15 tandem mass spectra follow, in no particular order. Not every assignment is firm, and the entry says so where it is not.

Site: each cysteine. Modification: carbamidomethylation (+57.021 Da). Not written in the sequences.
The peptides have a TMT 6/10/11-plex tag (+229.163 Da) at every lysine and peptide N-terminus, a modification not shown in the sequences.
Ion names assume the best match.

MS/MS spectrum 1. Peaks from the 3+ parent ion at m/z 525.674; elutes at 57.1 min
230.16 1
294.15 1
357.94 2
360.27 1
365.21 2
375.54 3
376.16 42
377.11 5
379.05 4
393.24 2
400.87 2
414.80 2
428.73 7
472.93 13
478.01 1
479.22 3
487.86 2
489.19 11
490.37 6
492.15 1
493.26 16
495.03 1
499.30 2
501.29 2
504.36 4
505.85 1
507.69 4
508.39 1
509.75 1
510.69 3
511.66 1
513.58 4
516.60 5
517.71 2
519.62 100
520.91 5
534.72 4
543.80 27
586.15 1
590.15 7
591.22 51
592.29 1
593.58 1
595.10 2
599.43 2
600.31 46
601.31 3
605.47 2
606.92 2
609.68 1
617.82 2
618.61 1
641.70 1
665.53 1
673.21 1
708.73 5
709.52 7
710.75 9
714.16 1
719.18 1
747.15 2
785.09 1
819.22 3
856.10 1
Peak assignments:
376.16 y1 +K
489.19 y2 +L
479.22 b4++
543.80 b5++ +E
600.31 b6++ +L
591.22 b6-H2O++
519.62 prec-H2O+++
377.11 y1 M+1
Peptide: QKLEELK
Estimated probability: 0.50
Other candidates: none in contention

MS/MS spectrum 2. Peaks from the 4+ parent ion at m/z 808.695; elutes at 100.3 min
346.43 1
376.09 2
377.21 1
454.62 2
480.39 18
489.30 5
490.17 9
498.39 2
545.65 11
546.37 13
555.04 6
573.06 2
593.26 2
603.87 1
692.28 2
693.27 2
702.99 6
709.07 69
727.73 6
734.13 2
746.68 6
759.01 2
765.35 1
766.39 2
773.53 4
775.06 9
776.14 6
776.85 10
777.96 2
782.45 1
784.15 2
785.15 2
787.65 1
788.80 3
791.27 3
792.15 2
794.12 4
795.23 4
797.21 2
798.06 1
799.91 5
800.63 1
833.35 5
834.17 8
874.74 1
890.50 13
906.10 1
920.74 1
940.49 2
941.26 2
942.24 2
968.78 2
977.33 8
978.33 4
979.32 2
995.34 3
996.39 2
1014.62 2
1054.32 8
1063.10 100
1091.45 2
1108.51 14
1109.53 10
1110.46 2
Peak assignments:
776.85 y14++
940.49 y17++ +TIN
709.07 y19+++ +PF
480.39 b2 +YS
692.28 b4 +IV
995.34 b7 +DTS
1108.51 b8 +L
890.50 b6-H2O or y16++
996.39 b7 M+1
1109.53 b8 M+1
Peptide: YSIVDTSLPFTINPNTGDIVISRPLNR
Estimated probability: 0.90
Other candidates: none in contention
Formula: C142[13C]4H236N37[15N]O44

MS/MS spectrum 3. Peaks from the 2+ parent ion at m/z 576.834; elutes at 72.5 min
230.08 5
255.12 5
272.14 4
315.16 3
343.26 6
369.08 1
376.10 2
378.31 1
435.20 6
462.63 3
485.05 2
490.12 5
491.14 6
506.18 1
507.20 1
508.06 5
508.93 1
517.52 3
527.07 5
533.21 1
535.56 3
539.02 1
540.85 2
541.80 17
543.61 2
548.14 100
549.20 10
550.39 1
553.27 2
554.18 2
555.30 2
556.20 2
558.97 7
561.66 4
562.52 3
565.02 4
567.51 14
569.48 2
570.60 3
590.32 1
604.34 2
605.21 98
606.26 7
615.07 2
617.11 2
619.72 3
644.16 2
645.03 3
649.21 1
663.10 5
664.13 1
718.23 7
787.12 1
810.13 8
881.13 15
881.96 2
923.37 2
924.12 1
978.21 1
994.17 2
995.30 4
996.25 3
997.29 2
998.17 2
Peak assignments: no assignments
Peptide: unassigned

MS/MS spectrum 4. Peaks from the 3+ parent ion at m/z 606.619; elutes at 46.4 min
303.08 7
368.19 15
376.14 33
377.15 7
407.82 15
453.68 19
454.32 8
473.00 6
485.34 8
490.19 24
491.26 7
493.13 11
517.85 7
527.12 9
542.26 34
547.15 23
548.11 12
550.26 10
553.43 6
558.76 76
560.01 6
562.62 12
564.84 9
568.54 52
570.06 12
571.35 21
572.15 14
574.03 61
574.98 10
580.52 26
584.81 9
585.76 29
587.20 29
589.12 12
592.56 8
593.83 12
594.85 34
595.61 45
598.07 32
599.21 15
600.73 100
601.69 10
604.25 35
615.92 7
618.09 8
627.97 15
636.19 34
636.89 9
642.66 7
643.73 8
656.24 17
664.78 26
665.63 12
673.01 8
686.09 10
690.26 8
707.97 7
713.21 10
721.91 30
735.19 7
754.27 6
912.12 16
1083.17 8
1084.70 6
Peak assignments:
376.14 y1 +K
490.19 y2 +N
547.15 y3 +G
604.25 y4 +G
303.08 y4++
735.19 y5 +M
368.19 y5++
453.68 y7++ +GN
517.85 y8++ +Q
598.07 b3 +S[+79.9663]NS
912.12 b5 +WQ
485.34 b6++ +G
1083.17 b7 +N
542.26 b7++
636.19 b9++ +MG
664.78 b10++ +G
721.91 b11++ +N
558.76 b8-H3PO4++
615.92 b10-H3PO4++
570.06 a3
493.13 b7-H3PO4++ or b2-H2O
587.20 y4-NH3 or b9-H3PO4++
574.03 prec-H3PO4+++
600.73 prec-H2O+++
377.15 y1 M+1
491.26 y2 M+1
599.21 b3 M+1
Peptide: S[+79.9663]NSWQGNMGGNK
Estimated probability: 0.50
Other candidates: SNS[+79.9663]WQGNMGGNK [0.45]
Same sequence; the site is what is uncertain.

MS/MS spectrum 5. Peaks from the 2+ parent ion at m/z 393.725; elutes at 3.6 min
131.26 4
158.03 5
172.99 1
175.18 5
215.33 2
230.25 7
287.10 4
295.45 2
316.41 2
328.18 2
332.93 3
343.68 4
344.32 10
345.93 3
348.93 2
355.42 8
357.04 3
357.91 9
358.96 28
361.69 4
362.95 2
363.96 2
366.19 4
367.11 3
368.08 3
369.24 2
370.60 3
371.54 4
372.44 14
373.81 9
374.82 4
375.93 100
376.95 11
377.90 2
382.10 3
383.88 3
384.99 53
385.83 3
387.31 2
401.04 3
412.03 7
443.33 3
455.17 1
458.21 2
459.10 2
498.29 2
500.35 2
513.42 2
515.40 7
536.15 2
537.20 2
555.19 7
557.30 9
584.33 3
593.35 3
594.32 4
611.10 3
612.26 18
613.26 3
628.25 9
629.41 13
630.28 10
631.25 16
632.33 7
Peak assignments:
175.18 y1 +R
443.33 y5
500.35 y6 +G
344.32 b2 +GG
515.40 b5 +GGG
612.26 b6 +P
594.32 b6-H2O
384.99 prec-H2O++
613.26 b6 M+1
Peptide: GGGGGPR
Estimated probability: 0.75
Other candidates: none in contention

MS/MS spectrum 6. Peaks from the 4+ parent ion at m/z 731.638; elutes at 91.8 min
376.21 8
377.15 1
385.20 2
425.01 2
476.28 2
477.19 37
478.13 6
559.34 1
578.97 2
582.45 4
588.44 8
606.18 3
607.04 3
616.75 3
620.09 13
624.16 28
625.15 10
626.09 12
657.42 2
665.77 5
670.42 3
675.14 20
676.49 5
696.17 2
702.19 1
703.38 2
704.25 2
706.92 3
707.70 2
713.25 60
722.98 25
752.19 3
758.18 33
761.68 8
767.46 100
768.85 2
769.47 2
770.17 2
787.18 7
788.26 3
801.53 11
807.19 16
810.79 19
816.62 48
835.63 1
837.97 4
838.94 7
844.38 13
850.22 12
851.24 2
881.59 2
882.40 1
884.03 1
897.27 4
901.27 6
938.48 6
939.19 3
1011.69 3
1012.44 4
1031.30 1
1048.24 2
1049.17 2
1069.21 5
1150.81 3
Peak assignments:
376.21 y1 +K
477.19 y2 +T
624.16 y3 +F
787.18 y4 +Y
901.27 y5 +N
897.27 b5
588.44 b12+++
938.48 b13++ +L
626.09 b13+++
675.14 b14+++ +F
713.25 b15+++ +N
767.46 b16+++ +Y
816.62 b17+++ +F
850.22 b18+++ +T
606.18 y3-H2O
377.15 y1 M+1
478.13 y2 M+1
625.15 y3 M+1
788.26 y4 M+1
Peptide: NYQFDFLRPQHSLFNYFTK
Estimated probability: 0.95
Other candidates: none in contention
Formula: C134[13C]8H201N31[15N]2O34

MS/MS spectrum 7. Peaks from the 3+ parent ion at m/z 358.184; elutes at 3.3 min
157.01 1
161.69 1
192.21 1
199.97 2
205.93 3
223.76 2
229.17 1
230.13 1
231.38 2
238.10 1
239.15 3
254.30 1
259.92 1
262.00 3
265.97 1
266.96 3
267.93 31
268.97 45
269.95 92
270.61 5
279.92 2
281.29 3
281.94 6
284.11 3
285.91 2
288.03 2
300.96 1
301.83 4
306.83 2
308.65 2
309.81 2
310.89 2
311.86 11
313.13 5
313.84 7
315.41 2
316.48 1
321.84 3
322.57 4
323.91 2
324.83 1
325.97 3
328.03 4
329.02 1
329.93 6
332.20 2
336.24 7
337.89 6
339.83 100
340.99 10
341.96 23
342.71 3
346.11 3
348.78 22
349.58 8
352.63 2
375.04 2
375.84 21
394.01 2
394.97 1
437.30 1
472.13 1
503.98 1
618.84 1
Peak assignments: no assignments
Peptide: none found

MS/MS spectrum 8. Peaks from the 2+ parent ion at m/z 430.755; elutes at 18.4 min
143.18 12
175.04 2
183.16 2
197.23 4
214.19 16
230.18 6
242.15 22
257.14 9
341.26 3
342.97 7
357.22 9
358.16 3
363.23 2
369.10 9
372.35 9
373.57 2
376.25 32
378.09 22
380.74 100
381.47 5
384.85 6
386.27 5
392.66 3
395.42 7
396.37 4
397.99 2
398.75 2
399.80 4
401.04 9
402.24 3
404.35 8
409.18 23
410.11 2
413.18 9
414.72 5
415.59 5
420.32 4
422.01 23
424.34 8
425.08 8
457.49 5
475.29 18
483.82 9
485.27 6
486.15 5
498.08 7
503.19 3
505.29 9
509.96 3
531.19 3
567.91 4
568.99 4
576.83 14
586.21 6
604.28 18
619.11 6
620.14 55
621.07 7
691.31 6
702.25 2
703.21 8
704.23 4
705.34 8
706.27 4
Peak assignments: no assignments
Peptide: not identified

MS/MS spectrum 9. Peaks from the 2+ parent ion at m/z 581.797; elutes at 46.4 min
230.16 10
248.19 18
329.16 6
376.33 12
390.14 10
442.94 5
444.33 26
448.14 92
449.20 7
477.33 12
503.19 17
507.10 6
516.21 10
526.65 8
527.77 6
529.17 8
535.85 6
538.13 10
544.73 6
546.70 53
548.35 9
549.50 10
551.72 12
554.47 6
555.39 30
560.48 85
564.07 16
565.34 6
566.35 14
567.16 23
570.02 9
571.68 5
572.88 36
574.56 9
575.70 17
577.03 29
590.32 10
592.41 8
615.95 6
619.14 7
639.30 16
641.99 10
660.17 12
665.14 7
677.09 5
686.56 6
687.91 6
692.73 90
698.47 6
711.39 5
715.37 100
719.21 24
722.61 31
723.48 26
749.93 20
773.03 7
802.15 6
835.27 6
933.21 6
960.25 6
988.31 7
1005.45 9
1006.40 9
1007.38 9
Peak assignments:
448.14 y3 +SWR
660.17 y5 +PD
390.14 b1 +C
503.19 b2 +I
715.37 b4 +PD
988.31 b6 +SW
572.88 prec-H2O++
449.20 y3 M+1
Peptide: CIPDSWR
Estimated probability: 0.35
Other candidates: none in contention

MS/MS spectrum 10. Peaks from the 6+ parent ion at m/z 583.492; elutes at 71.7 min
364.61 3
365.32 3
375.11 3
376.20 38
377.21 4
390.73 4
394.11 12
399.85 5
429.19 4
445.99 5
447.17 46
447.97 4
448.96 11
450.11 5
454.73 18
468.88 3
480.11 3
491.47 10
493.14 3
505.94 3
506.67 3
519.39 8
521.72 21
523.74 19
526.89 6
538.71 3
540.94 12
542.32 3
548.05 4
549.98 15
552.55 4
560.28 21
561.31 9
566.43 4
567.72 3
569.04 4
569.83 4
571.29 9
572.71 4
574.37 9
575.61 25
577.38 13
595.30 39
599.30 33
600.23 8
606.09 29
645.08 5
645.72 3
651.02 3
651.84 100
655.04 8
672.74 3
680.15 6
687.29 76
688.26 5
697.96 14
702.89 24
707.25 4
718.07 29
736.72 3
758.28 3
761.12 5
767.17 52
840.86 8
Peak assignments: no assignments
Peptide: no reliable match

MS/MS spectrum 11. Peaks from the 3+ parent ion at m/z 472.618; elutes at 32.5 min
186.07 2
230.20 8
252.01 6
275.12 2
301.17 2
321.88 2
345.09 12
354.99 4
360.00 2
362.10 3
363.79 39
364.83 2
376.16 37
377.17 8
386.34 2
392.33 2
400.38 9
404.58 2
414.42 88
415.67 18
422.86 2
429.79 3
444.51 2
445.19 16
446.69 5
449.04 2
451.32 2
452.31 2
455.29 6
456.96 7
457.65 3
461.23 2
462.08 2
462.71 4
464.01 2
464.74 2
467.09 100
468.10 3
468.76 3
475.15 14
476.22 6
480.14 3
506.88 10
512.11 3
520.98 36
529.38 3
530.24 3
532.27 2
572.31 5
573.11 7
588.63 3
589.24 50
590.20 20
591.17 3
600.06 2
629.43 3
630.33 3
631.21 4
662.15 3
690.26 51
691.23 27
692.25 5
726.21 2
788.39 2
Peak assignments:
376.16 y1 +K
475.15 y2 +V
589.24 y3 +N
363.79 y4++ +H
468.76 y6++ +PL
480.14 b2 +YS
690.26 b4 +PL
414.42 b5++ +H
520.98 b7++ +NV
377.17 y1 M+1
476.22 y2 M+1
590.20 y3 M+1
691.23 b4 M+1
Peptide: YSPLHNVK
Estimated probability: 0.80
Other candidates: none in contention

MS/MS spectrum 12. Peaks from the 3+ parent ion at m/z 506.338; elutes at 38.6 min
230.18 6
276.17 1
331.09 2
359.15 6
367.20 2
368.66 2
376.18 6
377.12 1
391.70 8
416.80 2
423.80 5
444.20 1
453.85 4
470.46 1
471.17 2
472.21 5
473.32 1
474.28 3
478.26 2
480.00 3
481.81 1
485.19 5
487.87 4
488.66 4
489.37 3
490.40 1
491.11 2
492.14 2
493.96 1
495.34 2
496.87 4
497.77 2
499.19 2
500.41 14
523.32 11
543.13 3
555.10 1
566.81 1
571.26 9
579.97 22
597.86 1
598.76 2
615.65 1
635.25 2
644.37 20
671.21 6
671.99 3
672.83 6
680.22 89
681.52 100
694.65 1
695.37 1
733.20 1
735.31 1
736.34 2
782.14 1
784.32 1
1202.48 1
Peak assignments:
376.18 y1 +K
367.20 y2++ +K
423.80 y3++ +L
487.87 y4++ +Q
523.32 y5++ +A
579.97 y6++ +I
359.15 b1 +E
472.21 b2 +I
543.13 b3 +A
671.21 b4 +Q
571.26 b6++ +LK
331.09 a1
500.41 prec-H2O+++
377.12 y1 M+1
473.32 b2 M+1
Peptide: EIAQLKK
Estimated probability: 0.95
Other candidates: none in contention
Formula: C61[13C]12H128N13[15N]3O17

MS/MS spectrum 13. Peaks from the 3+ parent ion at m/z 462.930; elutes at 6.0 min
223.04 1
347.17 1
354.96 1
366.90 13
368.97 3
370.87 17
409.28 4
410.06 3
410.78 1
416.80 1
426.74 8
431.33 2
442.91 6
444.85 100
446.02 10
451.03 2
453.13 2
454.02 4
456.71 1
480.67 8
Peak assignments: no assignments
Peptide: no peptide assigned

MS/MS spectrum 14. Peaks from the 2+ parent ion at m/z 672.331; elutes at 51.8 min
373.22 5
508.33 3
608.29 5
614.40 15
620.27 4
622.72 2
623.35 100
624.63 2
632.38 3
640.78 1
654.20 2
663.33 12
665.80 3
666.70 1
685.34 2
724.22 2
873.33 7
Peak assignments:
373.22 y3 +PTR
724.22 y6 +PSS[+79.9663]
620.27 b4
873.33 b7-H3PO4
623.35 prec-H3PO4++
663.33 prec-H2O++
Peptide: GAYVPSS[+79.9663]PTR
Estimated probability: 0.40
Other candidates: GAYVPS[+79.9663]SPTR [0.10]
Same sequence; the site is what is uncertain.

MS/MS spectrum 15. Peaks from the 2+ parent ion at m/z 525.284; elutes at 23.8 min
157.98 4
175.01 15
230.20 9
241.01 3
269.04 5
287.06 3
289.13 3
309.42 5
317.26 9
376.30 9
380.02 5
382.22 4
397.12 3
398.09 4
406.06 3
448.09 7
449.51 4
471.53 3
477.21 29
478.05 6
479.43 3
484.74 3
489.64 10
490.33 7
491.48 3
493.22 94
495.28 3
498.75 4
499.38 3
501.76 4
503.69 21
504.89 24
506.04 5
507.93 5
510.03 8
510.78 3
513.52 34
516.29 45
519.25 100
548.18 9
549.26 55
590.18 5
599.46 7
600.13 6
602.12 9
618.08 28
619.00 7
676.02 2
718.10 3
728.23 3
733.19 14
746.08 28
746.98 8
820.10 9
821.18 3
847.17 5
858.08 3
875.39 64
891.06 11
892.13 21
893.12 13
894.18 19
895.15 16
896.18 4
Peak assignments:
175.01 y1 +R
602.12 y5
733.19 y6 +M
317.26 b1 +S
448.09 b2 +M
504.89 b3 +G
618.08 b4 +L
746.08 b5 +Q
875.39 b6 +E
157.98 y1-NH3
287.06 y2-NH3
600.13 b4-H2O
728.23 b5-H2O
289.13 a1
477.21 a3
516.29 prec-H2O++
506.04 b3 M+1
619.00 b4 M+1
746.98 b5 M+1
Peptide: SMGLQER
Estimated probability: 0.70
Other candidates: none in contention

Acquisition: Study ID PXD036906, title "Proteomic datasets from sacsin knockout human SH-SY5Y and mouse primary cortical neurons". Organism(s): Mus musculus. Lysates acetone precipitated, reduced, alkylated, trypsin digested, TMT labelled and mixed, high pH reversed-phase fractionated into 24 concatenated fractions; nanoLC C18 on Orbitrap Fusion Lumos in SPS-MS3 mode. Peptides were generated by digestion with trypsin. How were the ions fragmented? By CID. Fragments were measured at unit resolution, so match them within 0.5 m/z.